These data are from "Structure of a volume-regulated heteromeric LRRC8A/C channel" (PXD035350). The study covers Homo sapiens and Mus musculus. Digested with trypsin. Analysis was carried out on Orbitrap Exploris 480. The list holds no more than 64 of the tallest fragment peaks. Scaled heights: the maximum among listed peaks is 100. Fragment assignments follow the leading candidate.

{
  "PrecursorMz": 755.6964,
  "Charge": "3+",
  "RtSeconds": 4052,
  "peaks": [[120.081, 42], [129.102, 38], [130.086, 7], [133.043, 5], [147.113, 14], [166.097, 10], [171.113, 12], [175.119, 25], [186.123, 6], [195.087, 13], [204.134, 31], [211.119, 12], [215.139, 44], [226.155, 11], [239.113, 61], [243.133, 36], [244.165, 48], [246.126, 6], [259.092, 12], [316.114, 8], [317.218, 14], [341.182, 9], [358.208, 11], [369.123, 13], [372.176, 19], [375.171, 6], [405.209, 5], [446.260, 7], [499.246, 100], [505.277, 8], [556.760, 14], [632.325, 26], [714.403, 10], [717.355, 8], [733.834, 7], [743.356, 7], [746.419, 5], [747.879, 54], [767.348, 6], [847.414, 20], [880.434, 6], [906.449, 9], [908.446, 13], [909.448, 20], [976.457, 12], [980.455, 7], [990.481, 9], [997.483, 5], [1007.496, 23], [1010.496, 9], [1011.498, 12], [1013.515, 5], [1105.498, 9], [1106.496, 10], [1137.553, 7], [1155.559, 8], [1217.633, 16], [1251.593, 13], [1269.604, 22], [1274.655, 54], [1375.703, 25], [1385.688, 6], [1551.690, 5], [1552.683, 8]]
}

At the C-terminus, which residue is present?
Lysine [K].

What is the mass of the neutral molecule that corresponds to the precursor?
M = (m/z − 1.00728) × 3 = 2264.067 Da.

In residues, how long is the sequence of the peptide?
Peptide length = 20 residues.

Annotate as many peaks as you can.
y1+ +K	147.113
y2+ +G	204.134
y3+ +I	317.218
y4+ +E	446.260
y6+ +GE	632.325
y8+ +SQ	847.414
y9+ +E	976.457
y10+ +E	1105.498
y14+	1551.690
b2+ +IE	243.133
b3+ +E	372.176
b6+ +IKT	714.403
b9+ +PDS	1013.515
y1-H2O+	129.102
y1-NH3+	130.086
y2-H2O+	186.123
y7-NH3+	743.356
b8-NH3+	909.448
a2+	215.139
int GEE	316.114
F immonium	120.081
y10+ M+1	1106.496
y14+ M+1	1552.683

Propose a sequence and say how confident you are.
IEEIKTPDSFEESQGEEIGK [99%]

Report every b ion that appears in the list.
b2, b3, b6 and b9.

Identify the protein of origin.
F-actin-uncapping protein LRRC16A (CARMIL1, Q5VZK9, Homo sapiens), residues 1123 to 1142.

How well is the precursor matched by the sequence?
The calculated value is m/z 755.6971, and the resulting error is -1.0 ppm.